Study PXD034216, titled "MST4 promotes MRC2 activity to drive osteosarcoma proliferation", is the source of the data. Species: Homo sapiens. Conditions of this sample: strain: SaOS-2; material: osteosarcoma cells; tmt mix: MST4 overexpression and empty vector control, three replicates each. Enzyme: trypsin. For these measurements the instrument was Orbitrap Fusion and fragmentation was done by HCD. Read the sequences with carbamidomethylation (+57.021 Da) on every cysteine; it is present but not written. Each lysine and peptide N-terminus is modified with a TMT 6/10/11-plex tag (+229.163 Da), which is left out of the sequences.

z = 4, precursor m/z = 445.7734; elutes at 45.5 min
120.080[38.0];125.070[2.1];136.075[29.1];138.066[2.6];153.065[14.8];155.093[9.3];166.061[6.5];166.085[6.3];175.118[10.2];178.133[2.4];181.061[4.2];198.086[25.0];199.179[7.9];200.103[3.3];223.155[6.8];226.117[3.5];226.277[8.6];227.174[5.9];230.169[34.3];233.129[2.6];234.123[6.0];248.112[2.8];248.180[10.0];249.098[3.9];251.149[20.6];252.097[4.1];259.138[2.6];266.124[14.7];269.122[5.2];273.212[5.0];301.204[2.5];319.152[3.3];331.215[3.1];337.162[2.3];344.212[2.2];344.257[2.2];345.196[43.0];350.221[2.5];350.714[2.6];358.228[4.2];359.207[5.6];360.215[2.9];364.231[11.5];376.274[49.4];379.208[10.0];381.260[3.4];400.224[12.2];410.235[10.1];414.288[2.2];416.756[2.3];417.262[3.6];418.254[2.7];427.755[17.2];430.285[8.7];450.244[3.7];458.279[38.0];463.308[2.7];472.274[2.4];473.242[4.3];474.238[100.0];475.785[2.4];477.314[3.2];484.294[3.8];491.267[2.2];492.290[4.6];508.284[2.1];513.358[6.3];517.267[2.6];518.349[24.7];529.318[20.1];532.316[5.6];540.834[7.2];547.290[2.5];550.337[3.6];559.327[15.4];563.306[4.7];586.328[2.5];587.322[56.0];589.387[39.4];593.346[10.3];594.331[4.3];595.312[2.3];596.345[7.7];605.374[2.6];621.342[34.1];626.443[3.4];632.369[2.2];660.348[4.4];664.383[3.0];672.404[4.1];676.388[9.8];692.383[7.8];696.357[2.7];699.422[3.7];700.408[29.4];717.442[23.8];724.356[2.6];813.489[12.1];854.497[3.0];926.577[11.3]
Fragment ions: y(1) +K 376.274, y(3) +AA 518.349, y(4) +A 589.387, y(5) +Q 717.442, y(6) +H 854.497, y(6)^2 427.755, y(7)^2 +L 484.294, y(8)^2 +L 540.834, b(1) +D 345.196, b(2) +E 474.238, b(3) +I 587.322, b(4) +L 700.408, b(5) +L 813.489, b(6) +L 926.577, b(7)^2 +H 532.316, b(8)^2 +Q 596.345, y(2)-NH3 430.285, y(5)-NH3^2 350.714, y(7)-NH3^2 475.785, a(3) 559.327, internal IL-CO 199.179, internal QA 200.103, internal LH-CO 223.155, internal IL 227.174, internal LH 251.149, internal HQ 266.124, internal HQA 337.162, internal LLH 364.231, internal LHQ 379.208, internal LHQA 450.244, internal LLLH 477.314, internal LLHQ 492.290, whole tag 230.169
Assignment: DEILLLHQAAAK 99%
Modified residues: only the fixed ones; Formula: C75[13C]8H140N18[15N]2O22; Monoisotopic mass: 1779.0660 Da; Intensity explained: 56%; Cleavages seen: 10 of 11; Protein: Sarcolemmal membrane-associated protein (SLMAP, Q14BN4); Position in protein: 582-593; Residues whose order the peaks leave open: none